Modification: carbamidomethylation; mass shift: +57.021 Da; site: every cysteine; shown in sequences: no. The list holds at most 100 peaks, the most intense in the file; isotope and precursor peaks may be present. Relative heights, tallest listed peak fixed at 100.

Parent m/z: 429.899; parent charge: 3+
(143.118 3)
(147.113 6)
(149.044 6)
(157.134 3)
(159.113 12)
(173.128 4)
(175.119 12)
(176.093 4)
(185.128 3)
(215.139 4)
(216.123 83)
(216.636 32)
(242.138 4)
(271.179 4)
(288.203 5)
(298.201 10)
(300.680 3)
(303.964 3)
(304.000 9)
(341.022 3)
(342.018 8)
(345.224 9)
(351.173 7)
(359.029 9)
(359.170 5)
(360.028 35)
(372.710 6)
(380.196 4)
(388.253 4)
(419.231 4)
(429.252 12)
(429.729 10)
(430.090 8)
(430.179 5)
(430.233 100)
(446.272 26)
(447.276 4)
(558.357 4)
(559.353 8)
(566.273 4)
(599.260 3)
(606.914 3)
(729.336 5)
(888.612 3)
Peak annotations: 446.272: y4; 175.119: y1; 345.224: y3; 559.353: y5; 288.203: y2; 729.336: b5; 566.273: b4; 380.196: b3; 271.179: y2-NH3; 447.276: y4 isotope; 215.139: a2
Best match: LEHWYITGLR - firm, 99%
PTMs: none
Elemental formula: C61H90N16O15
Calculated mass: 1286.6772 Da
Share of listed intensity explained: 17%
Bond coverage: 7 of 9
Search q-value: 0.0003

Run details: The origin of the sample is Bos taurus. Sample conditions: material: hypothalamic arcuate nucleus. Proteins were subjected to digestion with trypsin. The instrument in this experiment was Q Exactive HF; ions were fragmented by HCD.